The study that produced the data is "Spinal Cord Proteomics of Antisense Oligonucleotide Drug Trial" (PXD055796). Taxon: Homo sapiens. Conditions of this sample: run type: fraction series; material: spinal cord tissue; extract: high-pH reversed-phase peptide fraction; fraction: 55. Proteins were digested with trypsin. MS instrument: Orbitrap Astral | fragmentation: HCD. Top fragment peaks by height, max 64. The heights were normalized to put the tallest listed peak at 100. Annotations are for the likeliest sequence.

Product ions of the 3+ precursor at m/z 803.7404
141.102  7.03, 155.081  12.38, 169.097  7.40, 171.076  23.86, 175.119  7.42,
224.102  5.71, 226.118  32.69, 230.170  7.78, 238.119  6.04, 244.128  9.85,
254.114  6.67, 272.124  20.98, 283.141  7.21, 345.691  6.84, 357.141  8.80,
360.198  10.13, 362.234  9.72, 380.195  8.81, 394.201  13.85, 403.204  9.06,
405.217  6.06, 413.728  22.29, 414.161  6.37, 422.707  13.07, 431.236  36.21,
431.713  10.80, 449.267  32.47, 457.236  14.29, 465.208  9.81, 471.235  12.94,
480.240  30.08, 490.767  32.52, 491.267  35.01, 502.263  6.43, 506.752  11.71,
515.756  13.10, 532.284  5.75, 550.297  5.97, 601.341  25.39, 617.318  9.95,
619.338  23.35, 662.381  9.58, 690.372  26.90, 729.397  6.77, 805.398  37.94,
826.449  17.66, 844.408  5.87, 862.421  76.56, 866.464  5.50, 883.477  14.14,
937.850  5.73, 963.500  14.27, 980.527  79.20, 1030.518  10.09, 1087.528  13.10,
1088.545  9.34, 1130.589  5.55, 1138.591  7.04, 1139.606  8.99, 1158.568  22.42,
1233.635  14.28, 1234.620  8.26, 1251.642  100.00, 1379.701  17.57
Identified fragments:
- internal PA-CO, 141.102
- internal GP, 155.081
- internal PA, 169.097
- internal P[Oxidation]G, 171.076
- y1, 175.119
- internal PQ, 226.118
- internal P[Oxidation]GT-H2O, 254.114
- internal P[Oxidation]GT, 272.124
- internal GPQ, 283.141
- internal P[Oxidation]GAD, 357.141
- y3, 360.198
- b1, 362.234
- internal PGPQ, 380.195
- y8-NH3++, 405.217
- y8++, 413.728
- internal P[Oxidation]GADG, 414.161
- y4, 431.236
- b2, 449.267
- y10++, 490.767
- y10++ iso1, 491.267
- y11-H2O++, 532.284
- internal PGPQGI, 550.297
- y6, 601.341
- y13-H2O++, 617.318
- b4, 619.338
- a5, 662.381
- b5, 690.372
- y7, 729.397
- b6, 805.398
- y8, 826.449
- b7-H2O, 844.408
- b7, 862.421
- y9, 883.477
- y10-NH3, 963.500
- y10, 980.527
- b9, 1030.518
- b10, 1087.528
- y12, 1138.591
- b11, 1158.568
- y13-H2O, 1233.635
- y13-NH3, 1234.620
- y13, 1251.642
- y15, 1379.701
Assignment: [TMTpro]-GSP[Oxidation]GADGPAGAP[Oxidation]GTPGPQGIAGQR
How sure: 75%